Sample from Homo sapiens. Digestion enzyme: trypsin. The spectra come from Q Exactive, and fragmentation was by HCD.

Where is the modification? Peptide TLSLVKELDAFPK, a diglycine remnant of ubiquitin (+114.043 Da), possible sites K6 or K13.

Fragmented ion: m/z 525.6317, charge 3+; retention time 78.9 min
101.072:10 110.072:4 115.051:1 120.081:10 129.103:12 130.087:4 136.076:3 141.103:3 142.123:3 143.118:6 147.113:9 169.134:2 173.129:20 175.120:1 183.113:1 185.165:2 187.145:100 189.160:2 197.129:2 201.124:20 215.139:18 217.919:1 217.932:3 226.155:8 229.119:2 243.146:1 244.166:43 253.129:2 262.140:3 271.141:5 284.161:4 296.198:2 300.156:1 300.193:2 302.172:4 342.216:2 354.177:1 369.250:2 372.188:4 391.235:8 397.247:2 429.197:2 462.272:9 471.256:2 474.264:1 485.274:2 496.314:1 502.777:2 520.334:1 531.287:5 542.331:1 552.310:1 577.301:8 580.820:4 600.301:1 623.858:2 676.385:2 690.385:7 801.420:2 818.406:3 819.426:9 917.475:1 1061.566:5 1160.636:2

Position of the modification: K6. Written out: TLSLVK[GG]ELDAFPK. A fit to y1 at 147.113, y2 at 244.166 and y7 at 819.426 is obtained with K6 and not with K13.

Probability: 99%
Assigned peaks: 147.113 y1, 244.166 y2, 391.235 y3, 462.272 y4, 577.301 y5, 690.385 y6, 819.426 y7, 1061.566 y8, 531.287 y8++, 1160.636 y9, 580.820 y9++, 215.139 b2, 302.172 b3, 129.103 y1-H2O, 130.087 y1-NH3, 226.155 y2-H2O, 801.420 y7-H2O, 197.129 b2-H2O, 284.161 b3-H2O, 397.247 b4-H2O, 496.314 b5-H2O, 187.145 a2, 173.129 int(LS-CO), 183.113 int(LS-H2O), 201.124 int(LS), 229.119 int(LD), 300.156 int(LDA), 300.193 int(SLV), 342.216 int(VK[GG]), 354.177 int(K[GG]E-H2O), 372.188 int(K[GG]E), 429.197 int(ELDA), 471.256 int(VK[GG]E), 485.274 int(K[GG]EL), 542.331 int(SLVK[GG]), 600.301 int(K[GG]ELD), 120.081 imm(F)